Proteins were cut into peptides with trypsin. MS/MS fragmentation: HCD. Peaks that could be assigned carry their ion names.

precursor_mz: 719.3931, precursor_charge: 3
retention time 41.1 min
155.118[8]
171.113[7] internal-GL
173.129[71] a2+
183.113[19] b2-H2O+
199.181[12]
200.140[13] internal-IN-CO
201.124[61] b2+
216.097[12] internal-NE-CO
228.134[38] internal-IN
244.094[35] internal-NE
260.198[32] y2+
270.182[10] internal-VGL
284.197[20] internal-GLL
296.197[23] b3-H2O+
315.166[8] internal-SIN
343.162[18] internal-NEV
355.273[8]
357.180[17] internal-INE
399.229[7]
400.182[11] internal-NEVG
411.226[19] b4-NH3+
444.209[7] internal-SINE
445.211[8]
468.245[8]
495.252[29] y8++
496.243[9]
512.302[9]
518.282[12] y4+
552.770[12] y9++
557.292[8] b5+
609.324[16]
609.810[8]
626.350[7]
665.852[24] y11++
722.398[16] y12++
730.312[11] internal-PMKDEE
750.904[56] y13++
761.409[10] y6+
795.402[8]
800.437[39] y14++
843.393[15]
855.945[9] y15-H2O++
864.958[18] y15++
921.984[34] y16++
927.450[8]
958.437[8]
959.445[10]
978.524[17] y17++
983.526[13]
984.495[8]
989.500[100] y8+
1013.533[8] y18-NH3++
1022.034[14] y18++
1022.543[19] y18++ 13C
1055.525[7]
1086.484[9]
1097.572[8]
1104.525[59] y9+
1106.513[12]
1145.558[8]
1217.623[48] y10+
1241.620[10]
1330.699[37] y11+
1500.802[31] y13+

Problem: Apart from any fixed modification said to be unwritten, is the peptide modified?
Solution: No, there is none to report.

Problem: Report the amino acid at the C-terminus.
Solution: Lysine [K].

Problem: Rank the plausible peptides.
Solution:
#1 LSINEVGLLIDPMKDEELK [firm, 99%]

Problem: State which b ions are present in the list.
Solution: b2 and b5.